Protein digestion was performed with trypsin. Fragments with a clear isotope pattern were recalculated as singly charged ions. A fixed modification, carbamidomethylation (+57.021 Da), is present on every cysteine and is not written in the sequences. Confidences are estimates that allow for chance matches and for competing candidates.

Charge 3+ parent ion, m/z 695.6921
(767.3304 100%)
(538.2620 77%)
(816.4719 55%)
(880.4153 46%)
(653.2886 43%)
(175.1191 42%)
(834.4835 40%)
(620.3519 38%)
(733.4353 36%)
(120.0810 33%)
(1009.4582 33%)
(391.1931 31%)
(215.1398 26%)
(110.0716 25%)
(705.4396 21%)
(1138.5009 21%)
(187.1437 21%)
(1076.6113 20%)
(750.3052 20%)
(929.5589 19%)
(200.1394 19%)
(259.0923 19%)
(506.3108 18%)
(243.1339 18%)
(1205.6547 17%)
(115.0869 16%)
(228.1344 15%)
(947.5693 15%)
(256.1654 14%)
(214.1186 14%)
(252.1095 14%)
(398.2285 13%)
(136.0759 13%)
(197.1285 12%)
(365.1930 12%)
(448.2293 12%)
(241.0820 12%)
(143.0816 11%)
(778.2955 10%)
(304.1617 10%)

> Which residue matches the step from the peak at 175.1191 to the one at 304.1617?
Between the peaks lies a gap of 129.0426, matching glutamate (E), for which the residue mass is 129.0426.

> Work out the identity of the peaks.
767.3304	y6
538.2620	y4
816.4719	b8-H2O
880.4153	y7
653.2886	y5
175.1191	y1
834.4835	b8
620.3519	b6
733.4353	b7
120.0810	immonium F
1009.4582	y8
391.1931	y3
215.1398	internal-IT
110.0716	immonium H
705.4396	a7
1138.5009	y9
187.1437	internal-IT-CO
1076.6113	b10
750.3052	y6-NH3
929.5589	b9-H2O
200.1394	internal-NI-CO
259.0923	internal-EE
506.3108	b5
243.1339	internal-LE
1205.6547	b11
115.0869	a2
228.1344	internal-NI
947.5693	b9
256.1654	b3
252.1095	internal-HN
197.1285	internal-IT-H2O
365.1930	internal-IHN
241.0820	internal-EE-H2O
143.0816	b2
304.1617	y2

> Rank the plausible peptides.
AAIIHNITLEELNDFSER
Confidence in the match: very strong, 99%
Alternatives: -